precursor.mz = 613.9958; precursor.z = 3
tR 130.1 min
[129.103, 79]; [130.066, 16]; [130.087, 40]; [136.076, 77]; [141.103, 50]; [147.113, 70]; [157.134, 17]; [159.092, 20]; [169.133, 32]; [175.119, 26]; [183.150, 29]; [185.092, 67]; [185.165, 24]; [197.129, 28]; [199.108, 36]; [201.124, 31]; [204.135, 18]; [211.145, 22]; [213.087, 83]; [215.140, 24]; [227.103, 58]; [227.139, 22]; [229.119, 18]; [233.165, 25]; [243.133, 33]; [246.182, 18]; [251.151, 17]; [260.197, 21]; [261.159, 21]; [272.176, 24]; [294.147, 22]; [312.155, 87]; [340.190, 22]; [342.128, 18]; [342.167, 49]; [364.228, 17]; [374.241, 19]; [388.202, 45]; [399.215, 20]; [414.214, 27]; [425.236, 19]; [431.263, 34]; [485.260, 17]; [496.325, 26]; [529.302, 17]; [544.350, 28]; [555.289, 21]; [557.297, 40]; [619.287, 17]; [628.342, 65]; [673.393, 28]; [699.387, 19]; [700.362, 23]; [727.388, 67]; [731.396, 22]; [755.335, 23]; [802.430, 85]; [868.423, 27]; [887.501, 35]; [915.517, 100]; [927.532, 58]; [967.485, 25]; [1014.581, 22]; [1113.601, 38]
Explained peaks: 129.103 [y1-H2O], 136.076 [imm. Y], 147.113 [y1], 727.388 [b7], 388.202 [b4], 557.297 [y9++], 130.087 [y1-NH3], 1113.601 [y9], 887.501 [y7], 243.133 [b5++], 414.214 [internal LYH], 496.325 [y4], 755.335 [internal PEDLYH], 340.190 [internal PEL], 699.387 [a7], 342.128 [internal PED], 246.182 [y2], 485.260 [b5]
Possible identities:
1. KGMAPELPEDLYHLVK | probable, 90%
Elemental formula: C84H134N20O24S
Calculated mass: 1838.9601 Da
Error: +3.0 ppm
Intensity explained: 31%
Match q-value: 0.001
Measured neutral mass: 1838.966 Da

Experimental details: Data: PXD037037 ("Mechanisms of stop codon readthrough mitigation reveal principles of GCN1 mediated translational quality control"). Species in the dataset: Caenorhabditis elegans and Homo sapiens. The digesting enzyme was trypsin. How were the spectra acquired? On Q Exactive HF, using HCD.